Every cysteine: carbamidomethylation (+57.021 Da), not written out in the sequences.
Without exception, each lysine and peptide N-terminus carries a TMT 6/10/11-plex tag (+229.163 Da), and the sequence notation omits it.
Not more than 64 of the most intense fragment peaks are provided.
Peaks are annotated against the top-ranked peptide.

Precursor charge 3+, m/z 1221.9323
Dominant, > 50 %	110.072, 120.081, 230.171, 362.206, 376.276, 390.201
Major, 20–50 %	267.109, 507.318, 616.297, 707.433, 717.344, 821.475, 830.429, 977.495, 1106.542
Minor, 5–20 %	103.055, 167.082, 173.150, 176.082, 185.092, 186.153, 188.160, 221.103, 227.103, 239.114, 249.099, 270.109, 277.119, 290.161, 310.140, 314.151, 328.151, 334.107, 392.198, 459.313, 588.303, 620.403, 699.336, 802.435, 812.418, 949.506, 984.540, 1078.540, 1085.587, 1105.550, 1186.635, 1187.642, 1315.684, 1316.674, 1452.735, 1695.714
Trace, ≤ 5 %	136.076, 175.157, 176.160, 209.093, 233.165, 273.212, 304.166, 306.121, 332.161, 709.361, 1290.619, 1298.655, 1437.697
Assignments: y1 +K at 376.276, y2 +M at 507.318, y3 +I at 620.403, y4 +S at 707.433, y5 +N at 821.475, y6 +Y at 984.540, y7 +T at 1085.587, y8 +T at 1186.635, y9 +E at 1315.684, y10 +H at 1452.735, b1 +C at 390.201, b3 +PE at 616.297, b4 +T at 717.344, b5 +L at 830.429, b6 +F at 977.495, b7 +Q[+0.9840] at 1106.542, b9 +PS at 1290.619, b10 +F at 1437.697, y9-NH3 at 1298.655, b4-H2O at 699.336, b5-H2O at 812.418, a1 at 362.206, a3 at 588.303, a5 at 802.435, a6 at 949.506, a7 at 1078.540, int(PS-H2O) at 167.082, int(PS) at 185.092, int(PE-H2O) at 209.093, int(PE) at 227.103, int(HE-CO) at 239.114, int(HE-H2O) at 249.099, int(HE) at 267.109, int(FQ[+0.9840]) at 277.119, int(PET-H2O) at 310.140, int(PSF-H2O) at 314.151, int(PET) at 328.151, int(PSF) at 332.161, int(GM[+15.9949]E) at 334.107, imm(H) at 110.072, imm(F) at 120.081, imm(Y) at 136.076, cleaved tag at 230.171, y8 isotope at 1187.642
Possible identities:
- CPETLFQ[+0.9840]PSFIGM[+15.9949]ESAGIHETTYNSIMK (confidence 98%)
Theoretical neutral mass: 3662.7712 Da
Mass error: +1.0 ppm
Matched intensity: 87%
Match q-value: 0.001
Neutral mass: 3662.775 Da
Order not fixed by the main ion series: P2-E3, P8-S9, I11-I18

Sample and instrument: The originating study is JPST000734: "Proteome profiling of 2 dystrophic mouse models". The origin of the sample is Mus musculus. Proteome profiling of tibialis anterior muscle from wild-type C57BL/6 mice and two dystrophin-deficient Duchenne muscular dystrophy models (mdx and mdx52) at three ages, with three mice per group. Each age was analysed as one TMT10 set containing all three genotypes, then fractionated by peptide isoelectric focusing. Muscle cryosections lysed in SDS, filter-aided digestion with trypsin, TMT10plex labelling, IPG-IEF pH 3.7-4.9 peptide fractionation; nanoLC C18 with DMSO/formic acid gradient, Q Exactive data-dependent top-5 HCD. Experimental condition: strain: C57BL/6 background; material: tibialis anterior muscle; health: mixed: healthy and Duchenne muscular dystrophy models; multiplexed genotypes: wild type, mdx, mdx52 (3 mice each); fraction: IEF fraction 48. The protein sample was treated with trypsin for digestion. Instrument: Q Exactive, HCD.